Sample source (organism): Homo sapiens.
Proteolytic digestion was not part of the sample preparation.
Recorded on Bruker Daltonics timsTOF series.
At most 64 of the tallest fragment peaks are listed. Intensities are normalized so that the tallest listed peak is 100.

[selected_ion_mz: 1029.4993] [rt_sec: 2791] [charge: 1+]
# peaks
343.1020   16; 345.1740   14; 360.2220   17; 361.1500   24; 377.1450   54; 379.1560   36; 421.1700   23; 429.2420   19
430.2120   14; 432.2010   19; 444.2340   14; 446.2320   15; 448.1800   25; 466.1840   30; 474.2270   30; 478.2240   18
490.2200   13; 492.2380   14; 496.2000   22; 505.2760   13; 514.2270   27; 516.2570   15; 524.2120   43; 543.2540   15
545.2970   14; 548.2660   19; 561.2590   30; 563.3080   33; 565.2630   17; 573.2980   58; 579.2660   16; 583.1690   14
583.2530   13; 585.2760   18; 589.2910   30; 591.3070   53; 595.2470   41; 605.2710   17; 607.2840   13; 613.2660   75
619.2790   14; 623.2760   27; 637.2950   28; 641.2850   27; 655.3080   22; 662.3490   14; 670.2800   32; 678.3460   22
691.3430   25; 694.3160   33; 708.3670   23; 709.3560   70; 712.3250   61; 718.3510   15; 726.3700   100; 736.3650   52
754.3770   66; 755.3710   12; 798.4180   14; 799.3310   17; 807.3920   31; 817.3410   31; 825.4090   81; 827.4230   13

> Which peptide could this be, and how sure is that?
IVFSGSYAW
Conf.: 0.99
Not ruled out: nothing close

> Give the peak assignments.
* 360.2220 = b3+
* 379.1560 = internal FSGS
* 429.2420 = b4-H2O+
* 563.3080 = a6+
* 573.2980 = b6-H2O+
* 583.2530 = y5+
* 591.3070 = b6+
* 670.2800 = y6+
* 726.3700 = a7+
* 736.3650 = b7-H2O+
* 754.3770 = b7+
* 755.3710 = b7+ isotope
* 799.3310 = y7-H2O+
* 807.3920 = b8-H2O+
* 817.3410 = y7+
* 825.4090 = b8+

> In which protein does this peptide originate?
Type-1 angiotensin II receptor-associated protein (AGTRAP, Q6RW13), residues 24 to 32.

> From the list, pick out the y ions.
y5, y6 and y7.

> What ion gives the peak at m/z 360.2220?
m/z 360.2220 represents b3+, namely the first 3 residues (IVF), charge 1+.

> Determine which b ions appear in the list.
b3, b6, b7 and b8.